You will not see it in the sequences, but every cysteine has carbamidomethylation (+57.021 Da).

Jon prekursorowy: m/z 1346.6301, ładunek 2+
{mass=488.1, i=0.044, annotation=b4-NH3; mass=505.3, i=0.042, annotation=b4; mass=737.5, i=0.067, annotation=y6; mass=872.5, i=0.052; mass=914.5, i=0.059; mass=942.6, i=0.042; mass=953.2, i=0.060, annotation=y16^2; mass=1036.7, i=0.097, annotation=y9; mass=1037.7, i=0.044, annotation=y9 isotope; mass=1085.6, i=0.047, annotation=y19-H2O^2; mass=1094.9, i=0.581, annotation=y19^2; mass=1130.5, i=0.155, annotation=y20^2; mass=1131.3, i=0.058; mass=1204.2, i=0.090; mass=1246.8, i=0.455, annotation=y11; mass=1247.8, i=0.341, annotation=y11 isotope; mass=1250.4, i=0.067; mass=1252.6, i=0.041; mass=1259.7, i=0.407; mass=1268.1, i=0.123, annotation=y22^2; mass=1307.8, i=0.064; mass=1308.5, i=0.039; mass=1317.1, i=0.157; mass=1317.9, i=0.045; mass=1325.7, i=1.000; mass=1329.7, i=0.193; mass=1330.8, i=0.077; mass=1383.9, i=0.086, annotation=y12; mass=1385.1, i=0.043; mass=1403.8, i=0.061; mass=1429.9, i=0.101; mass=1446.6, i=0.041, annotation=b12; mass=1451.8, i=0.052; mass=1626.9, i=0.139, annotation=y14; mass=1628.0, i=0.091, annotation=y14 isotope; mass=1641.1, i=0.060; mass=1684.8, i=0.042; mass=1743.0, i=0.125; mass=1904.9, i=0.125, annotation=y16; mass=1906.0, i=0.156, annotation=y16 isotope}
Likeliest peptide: (+43.01)-DQFAPSVYDENHPIGEIYQDIAK - doubtful
Observed mass: 2691.246 Da

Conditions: Sample source (organism): Bacillus subtilis subsp. subtilis str. 168. Conditions of this sample: strain: 168 trp+; material: cells; extract: Lys-C digest; method: LTQ Orbitrap Elite, CID. How were the ions fragmented? By CID. Fragment m/z values are accurate only to about 0.5.